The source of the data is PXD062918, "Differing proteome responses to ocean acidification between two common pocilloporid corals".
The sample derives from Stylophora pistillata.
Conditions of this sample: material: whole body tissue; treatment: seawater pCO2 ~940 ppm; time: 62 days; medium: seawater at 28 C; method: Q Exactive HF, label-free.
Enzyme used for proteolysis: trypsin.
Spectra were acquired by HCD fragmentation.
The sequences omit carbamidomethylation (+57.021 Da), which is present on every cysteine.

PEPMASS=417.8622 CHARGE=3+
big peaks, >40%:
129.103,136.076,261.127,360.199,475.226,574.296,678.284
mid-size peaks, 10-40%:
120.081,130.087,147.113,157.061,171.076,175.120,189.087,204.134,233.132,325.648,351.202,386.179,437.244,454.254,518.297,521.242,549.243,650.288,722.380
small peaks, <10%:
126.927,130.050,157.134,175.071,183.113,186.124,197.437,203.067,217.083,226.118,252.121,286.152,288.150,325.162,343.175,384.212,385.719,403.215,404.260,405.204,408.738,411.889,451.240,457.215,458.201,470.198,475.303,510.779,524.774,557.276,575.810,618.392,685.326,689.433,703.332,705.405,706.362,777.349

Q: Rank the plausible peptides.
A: GRDGYEVDGQR - 0.99

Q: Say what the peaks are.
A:
136.076,imm. Y
175.120,y1
286.152,y2-NH3
343.175,y3-NH3
360.199,y3
386.179,b4
457.215,y4-H2O
458.201,y4-NH3
475.226,y4
549.243,b5
557.276,y5-NH3
574.296,y5
650.288,a6
678.284,b6
685.326,y6-H2O
703.332,y6
777.349,b7

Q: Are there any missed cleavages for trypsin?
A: The count is 1, after R2.

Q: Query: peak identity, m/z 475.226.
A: m/z 475.226 is y4: the last 4 residues (DGQR), charge 1+.